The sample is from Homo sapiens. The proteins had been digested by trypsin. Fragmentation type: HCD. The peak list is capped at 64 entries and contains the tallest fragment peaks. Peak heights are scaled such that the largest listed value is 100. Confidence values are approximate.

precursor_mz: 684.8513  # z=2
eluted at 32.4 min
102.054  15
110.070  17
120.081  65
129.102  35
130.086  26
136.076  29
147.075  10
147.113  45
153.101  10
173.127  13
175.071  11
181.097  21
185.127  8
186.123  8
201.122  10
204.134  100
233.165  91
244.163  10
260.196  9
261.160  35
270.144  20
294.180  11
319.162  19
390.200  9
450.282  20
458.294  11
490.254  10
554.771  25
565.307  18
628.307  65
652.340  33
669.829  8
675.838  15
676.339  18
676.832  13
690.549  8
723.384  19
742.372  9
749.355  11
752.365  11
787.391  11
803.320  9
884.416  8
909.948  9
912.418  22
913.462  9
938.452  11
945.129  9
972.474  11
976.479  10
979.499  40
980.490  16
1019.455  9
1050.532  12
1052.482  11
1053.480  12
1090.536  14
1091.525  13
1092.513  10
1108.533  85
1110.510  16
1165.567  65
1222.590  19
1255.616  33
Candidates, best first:
1) LFENLRNYDGK | secure
Modified residues: none
Molecular formula: C61H93N17O19
Monoisotopic mass: 1367.6834 Da
Share of listed intensity explained: 65%
Protein's organism: Homo sapiens
Measured neutral mass: 1367.688 Da
Stretches of unproven order: N4-L5, R6-Y8
Fragment matches:
  102.054 imm. E
  120.081 imm. F
  129.102 y1-H2O
  130.086 y1-NH3
  136.076 imm. Y
  147.113 y1
  186.123 y2-H2O
  204.134 y2
  233.165 a2
  261.160 b2
  319.162 y3
  390.200 b3
  490.254 y8^2+
  554.771 y9^2+
  628.307 y10^2+
  675.838 p-H2O^2+
  676.339 p-NH3^2+
  752.365 y6
  979.499 y8
  1050.532 b8
  1090.536 y9-H2O
  1091.525 y9-NH3
  1108.533 y9
  1165.567 b9
  1222.590 b10
  1255.616 y10